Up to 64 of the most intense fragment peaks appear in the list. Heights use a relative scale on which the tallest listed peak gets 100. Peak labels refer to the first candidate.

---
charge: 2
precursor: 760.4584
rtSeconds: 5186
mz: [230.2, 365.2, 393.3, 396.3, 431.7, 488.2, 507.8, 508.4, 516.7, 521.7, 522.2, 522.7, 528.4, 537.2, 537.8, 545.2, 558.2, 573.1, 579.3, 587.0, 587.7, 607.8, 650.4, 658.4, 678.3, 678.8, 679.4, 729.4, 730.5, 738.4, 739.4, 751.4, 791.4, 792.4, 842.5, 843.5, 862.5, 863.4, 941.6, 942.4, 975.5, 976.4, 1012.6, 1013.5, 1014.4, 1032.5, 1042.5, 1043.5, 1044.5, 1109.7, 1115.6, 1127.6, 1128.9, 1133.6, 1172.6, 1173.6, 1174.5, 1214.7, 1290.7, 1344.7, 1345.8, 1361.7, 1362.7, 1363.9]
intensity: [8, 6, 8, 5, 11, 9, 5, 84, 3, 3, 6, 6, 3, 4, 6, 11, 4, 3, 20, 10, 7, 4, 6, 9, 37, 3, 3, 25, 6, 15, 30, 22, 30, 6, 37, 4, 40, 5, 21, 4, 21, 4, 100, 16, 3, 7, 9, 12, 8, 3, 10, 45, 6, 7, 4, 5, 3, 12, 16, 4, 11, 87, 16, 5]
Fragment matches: 488.2 y4; 545.2 y5; 658.4 y6; 729.4 y7; 842.5 y8; 941.6 y9; 1012.6 y10; 1127.6 y11; 393.3 b1; 508.4 b2; 579.3 b3; 678.3 b4; 791.4 b5; 862.5 b6; 975.5 b7; 1032.5 b8; 1133.6 b9; 1345.8 b11; 528.4 y5-17; 1109.7 y11-18; 1115.6 b9-18; 1214.7 b10-18; 650.4 a4; 751.4 prec-18^2; 730.5 y7 13C; 792.4 b5 13C; 843.5 y8 13C; 863.4 b6 13C; 942.4 y9 13C; 976.4 b7 13C; 1013.5 y10 13C
ID: [TMT6plex]-YDAVIALGTVIR [99%]
Mods: a TMT 6/10/11-plex tag on the N-terminus; Chemical formula: C67[13C]4H119N16[15N]O19; Error: +3.3 ppm; Share of listed intensity explained: 66%; Bonds covered: 10 of 11; Source protein: 6,7-dimethyl-8-ribityllumazine synthase (ribH, P61717); Residues: 73-84

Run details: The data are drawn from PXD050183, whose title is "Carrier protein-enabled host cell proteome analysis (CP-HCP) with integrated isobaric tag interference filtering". This one is from Escherichia coli. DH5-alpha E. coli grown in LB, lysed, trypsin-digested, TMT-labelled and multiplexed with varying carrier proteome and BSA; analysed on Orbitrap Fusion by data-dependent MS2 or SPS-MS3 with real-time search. The sample: strain: DH5-alpha; material: cell lysate digest; medium: LB broth. Proteins were digested with trypsin. Mass spectrometer Orbitrap Fusion, fragmentation CID. Fragments were measured at unit resolution, so match them within 0.5 m/z.